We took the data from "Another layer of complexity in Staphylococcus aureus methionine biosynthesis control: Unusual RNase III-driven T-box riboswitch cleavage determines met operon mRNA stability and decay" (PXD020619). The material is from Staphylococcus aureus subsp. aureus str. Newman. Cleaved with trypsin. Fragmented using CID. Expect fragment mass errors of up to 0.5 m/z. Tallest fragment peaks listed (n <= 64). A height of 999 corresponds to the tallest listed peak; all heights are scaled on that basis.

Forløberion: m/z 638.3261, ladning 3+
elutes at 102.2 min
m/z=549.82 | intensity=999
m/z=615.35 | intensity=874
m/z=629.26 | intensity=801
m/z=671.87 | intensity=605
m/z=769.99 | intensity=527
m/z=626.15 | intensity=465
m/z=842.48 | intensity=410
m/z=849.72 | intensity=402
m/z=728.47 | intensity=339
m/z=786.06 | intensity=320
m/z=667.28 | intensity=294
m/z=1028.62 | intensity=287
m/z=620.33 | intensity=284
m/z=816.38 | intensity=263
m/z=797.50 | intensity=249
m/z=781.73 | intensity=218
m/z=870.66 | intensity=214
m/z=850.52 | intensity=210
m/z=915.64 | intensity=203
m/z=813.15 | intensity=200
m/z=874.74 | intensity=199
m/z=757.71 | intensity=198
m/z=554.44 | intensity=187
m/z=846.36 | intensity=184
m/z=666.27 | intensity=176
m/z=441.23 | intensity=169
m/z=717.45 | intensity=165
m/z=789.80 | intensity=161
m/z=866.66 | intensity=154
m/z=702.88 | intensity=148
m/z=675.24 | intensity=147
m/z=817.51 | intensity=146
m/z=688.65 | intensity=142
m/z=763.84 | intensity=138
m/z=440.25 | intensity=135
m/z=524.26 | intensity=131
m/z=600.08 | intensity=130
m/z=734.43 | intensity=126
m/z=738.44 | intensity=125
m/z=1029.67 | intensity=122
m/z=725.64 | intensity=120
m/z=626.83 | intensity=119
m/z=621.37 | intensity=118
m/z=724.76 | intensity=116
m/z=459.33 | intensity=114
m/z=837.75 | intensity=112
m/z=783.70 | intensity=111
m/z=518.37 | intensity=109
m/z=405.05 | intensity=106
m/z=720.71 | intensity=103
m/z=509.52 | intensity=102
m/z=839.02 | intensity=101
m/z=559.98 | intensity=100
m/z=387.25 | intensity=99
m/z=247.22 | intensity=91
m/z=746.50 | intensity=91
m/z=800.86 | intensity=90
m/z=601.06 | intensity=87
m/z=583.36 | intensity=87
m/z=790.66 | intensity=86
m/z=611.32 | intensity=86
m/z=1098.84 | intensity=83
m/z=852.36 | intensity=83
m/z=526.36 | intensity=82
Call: QTIDLLMPMSEAHASLR, probability 0.99
Monoisotopic mass: 1911.9547 Da | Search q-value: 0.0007 | Observed mass: 1911.956 Da | Order not shown by the fragments: Q1-T2, P8-A12, S15-R17
Assignments:
m/z=549.82 | intensity=999 | ann=y10++
m/z=615.35 | intensity=874 | ann=y11++
m/z=629.26 | intensity=801 | ann=none
m/z=671.87 | intensity=605 | ann=y12++
m/z=769.99 | intensity=527 | ann=b14++
m/z=626.15 | intensity=465 | ann=none
m/z=842.48 | intensity=410 | ann=y15++
m/z=849.72 | intensity=402 | ann=none
m/z=728.47 | intensity=339 | ann=y13++
m/z=786.06 | intensity=320 | ann=y14++
m/z=667.28 | intensity=294 | ann=none
m/z=1028.62 | intensity=287 | ann=none
m/z=620.33 | intensity=284 | ann=none
m/z=816.38 | intensity=263 | ann=none
m/z=797.50 | intensity=249 | ann=b7-H2O+
m/z=781.73 | intensity=218 | ann=none
m/z=870.66 | intensity=214 | ann=none
m/z=850.52 | intensity=210 | ann=none
m/z=915.64 | intensity=203 | ann=none
m/z=813.15 | intensity=200 | ann=none
m/z=874.74 | intensity=199 | ann=none
m/z=757.71 | intensity=198 | ann=none
m/z=554.44 | intensity=187 | ann=none
m/z=846.36 | intensity=184 | ann=none
m/z=666.27 | intensity=176 | ann=none
m/z=441.23 | intensity=169 | ann=b4-NH3+
m/z=717.45 | intensity=165 | ann=none
m/z=789.80 | intensity=161 | ann=none
m/z=866.66 | intensity=154 | ann=none
m/z=702.88 | intensity=148 | ann=none
m/z=675.24 | intensity=147 | ann=none
m/z=817.51 | intensity=146 | ann=none
m/z=688.65 | intensity=142 | ann=none
m/z=763.84 | intensity=138 | ann=none
m/z=440.25 | intensity=135 | ann=b4-H2O+
m/z=524.26 | intensity=131 | ann=none
m/z=600.08 | intensity=130 | ann=none
m/z=734.43 | intensity=126 | ann=b13++
m/z=738.44 | intensity=125 | ann=none
m/z=1029.67 | intensity=122 | ann=none
m/z=725.64 | intensity=120 | ann=none
m/z=626.83 | intensity=119 | ann=none
m/z=621.37 | intensity=118 | ann=none
m/z=724.76 | intensity=116 | ann=none
m/z=459.33 | intensity=114 | ann=none
m/z=837.75 | intensity=112 | ann=none
m/z=783.70 | intensity=111 | ann=none
m/z=518.37 | intensity=109 | ann=none
m/z=405.05 | intensity=106 | ann=none
m/z=720.71 | intensity=103 | ann=none
m/z=509.52 | intensity=102 | ann=none
m/z=839.02 | intensity=101 | ann=none
m/z=559.98 | intensity=100 | ann=none
m/z=387.25 | intensity=99 | ann=none
m/z=247.22 | intensity=91 | ann=none
m/z=746.50 | intensity=91 | ann=none
m/z=800.86 | intensity=90 | ann=none
m/z=601.06 | intensity=87 | ann=none
m/z=583.36 | intensity=87 | ann=y5+
m/z=790.66 | intensity=86 | ann=none
m/z=611.32 | intensity=86 | ann=none
m/z=1098.84 | intensity=83 | ann=none
m/z=852.36 | intensity=83 | ann=none
m/z=526.36 | intensity=82 | ann=none